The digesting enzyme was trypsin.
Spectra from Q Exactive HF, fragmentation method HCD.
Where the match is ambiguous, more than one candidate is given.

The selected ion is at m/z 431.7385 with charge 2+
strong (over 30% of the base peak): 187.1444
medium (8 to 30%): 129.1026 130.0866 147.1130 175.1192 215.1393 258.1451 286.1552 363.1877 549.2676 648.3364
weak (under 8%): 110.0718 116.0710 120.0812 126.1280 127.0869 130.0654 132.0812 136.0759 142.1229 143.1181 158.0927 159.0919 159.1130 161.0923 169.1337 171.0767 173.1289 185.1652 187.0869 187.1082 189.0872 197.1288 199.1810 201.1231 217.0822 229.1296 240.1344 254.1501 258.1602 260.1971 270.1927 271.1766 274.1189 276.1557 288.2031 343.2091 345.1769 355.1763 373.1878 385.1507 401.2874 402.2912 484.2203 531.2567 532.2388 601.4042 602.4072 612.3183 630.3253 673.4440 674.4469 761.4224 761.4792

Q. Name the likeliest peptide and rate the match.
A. TLVWSEK
Reliability: 99%
Alternatives: n/a

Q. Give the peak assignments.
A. 187.1444 a_2; 363.1877 y_3; 648.3364 y_5; 549.2676 y_4; 215.1393 b_2; 129.1026 y_1-H2O; 147.1130 y_1; 258.1451 y_2-H2O; 286.1552 int VW; 130.0866 y_1-NH3; 276.1557 y_2; 159.0919 immonium W; 258.1602 int VW-CO; 189.0872 int SE-CO; 345.1769 y_3-H2O; 531.2567 y_4-H2O; 373.1878 int VWS; 197.1288 b_2-H2O; 217.0822 int SE; 761.4224 y_6; 355.1763 int VWS-H2O; 532.2388 y_4-NH3; 274.1189 int WS; 630.3253 y_5-H2O

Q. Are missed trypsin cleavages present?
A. Zero missed sites.

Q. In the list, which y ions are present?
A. y1, y2, y3, y4, y5 and y6.

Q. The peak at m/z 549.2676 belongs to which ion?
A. Ion y_4 is the peak at m/z 549.2676: the last 4 residues (WSEK), charge 1+.

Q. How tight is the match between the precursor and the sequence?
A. The error is +3.3 ppm, given a calculated m/z of 431.7371.